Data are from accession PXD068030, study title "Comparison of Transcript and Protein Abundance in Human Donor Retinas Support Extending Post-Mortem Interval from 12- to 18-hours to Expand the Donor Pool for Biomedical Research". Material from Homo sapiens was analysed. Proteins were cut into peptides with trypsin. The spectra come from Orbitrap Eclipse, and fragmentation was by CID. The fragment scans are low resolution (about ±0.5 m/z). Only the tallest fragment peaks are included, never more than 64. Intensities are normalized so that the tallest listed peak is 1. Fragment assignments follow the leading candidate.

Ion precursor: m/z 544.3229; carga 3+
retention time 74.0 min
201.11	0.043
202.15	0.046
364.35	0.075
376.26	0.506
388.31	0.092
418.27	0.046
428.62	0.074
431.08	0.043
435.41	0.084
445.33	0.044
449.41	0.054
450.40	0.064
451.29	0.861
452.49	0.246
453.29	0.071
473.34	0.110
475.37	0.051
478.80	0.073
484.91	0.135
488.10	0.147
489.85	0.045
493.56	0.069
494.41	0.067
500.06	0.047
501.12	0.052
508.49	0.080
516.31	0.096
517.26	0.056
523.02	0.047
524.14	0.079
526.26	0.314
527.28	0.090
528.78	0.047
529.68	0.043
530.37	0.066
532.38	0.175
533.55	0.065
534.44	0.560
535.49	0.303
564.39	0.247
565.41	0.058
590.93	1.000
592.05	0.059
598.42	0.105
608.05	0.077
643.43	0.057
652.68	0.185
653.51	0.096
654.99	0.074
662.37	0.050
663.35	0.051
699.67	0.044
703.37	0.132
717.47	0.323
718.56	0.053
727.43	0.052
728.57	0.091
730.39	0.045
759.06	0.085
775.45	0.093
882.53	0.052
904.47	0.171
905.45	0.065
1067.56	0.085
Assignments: 451.29 y1 +K[+304.2071] | 564.39 y2 +I | 727.43 y3 +Y | 364.35 y3^2+ | 662.37 b3 +[+304.2071]-DEL | 775.45 b4 +I | 388.31 b4^2+ | 904.47 b5 +E | 1067.56 b6 +Y | 534.44 b6^2+ | 590.93 b7^2+ +I | 452.49 y1 M+1 | 565.41 y2 M+1 | 905.45 b5 M+1
Likeliest peptide: [+304.2071]-DELIEYIK[+304.2071]
Probability correct: 0.99
Chemical formula: C63[13C]14H125N11[15N]4O22; Bond coverage: 5 of 7; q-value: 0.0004; Measured neutral mass: 1629.947 Da; Order not shown by the fragments: D1-L3